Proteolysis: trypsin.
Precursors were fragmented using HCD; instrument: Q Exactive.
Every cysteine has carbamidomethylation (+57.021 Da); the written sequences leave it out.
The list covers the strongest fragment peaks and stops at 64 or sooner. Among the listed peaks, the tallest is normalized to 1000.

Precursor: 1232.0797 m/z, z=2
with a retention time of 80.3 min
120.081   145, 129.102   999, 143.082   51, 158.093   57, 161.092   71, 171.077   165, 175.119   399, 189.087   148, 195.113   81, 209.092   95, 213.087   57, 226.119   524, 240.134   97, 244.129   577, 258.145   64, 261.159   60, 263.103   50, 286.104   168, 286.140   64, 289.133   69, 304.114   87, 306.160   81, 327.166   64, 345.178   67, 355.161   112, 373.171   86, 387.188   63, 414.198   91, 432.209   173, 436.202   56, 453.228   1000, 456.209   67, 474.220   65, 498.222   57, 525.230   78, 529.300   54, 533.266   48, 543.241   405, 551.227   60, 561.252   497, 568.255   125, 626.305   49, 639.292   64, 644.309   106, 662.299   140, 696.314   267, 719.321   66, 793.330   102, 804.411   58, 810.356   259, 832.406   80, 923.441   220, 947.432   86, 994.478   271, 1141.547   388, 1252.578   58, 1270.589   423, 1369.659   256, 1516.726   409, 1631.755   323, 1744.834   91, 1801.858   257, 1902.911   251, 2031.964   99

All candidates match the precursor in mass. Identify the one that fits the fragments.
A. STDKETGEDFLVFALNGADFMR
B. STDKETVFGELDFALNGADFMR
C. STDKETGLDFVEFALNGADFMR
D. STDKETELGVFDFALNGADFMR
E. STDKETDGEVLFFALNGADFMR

C = STDKETGLDFVEFALNGADFMR.

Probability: 99%
Ion assignments:
ion	m/z
Imm-F	120.081
y1-NH3	158.093
a2	161.092
b2-H2O	171.077
y1	175.119
b2	189.087
int. KE-H2O	240.134
int. DK	244.129
int. KE	258.145
int. DF	263.103
b3-H2O	286.104
int. GLD	286.140
y2-NH3	289.133
b3	304.114
y2	306.160
int. TDK-H2O	327.166
int. TDK	345.178
int. DKE-H2O	355.161
int. DKE	373.171
int. TGLD	387.188
b4-H2O	414.198
b4	432.209
y3-NH3	436.202
y3	453.228
int. TDKE	474.220
b5-H2O	543.241
y4-NH3	551.227
b5	561.252
y4	568.255
y5	639.292
b6	662.299
y6	696.314
b7	719.321
y7-NH3	793.330
a8	804.411
y7	810.356
b8	832.406
y8	923.441
b9	947.432
y9	994.478
y10	1141.547
y11-H2O	1252.578
y11	1270.589
y12	1369.659
y13	1516.726
y14	1631.755
y15	1744.834
y16	1801.858
y17	1902.911
y18	2031.964